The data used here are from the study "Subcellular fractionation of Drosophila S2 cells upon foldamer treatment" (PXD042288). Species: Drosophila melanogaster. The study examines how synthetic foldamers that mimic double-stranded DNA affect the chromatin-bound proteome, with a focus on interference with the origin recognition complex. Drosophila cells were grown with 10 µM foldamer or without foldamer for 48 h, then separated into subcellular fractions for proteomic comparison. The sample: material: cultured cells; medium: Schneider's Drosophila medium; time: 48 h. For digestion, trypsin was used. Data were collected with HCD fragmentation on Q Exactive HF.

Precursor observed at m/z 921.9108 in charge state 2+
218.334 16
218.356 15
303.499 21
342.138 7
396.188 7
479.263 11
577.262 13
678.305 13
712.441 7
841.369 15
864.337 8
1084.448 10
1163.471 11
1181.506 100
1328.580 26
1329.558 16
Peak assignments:
* 577.26 = y6
* 678.31 = y7
* 841.37 = y8
* 1084.45 = y10
* 1181.51 = y11
* 1328.58 = y12
Possible identities: {"VGTEQFPNEYTSGDGNK": "90%"}
Precursor error: +0.1 ppm | Share of listed intensity explained: 60% | Cleavages seen: 6 of 16 | Source protein: Beta-ureidopropionase (pyd3, Q6NP10) | Residues: 312-328 | Taxon: Drosophila melanogaster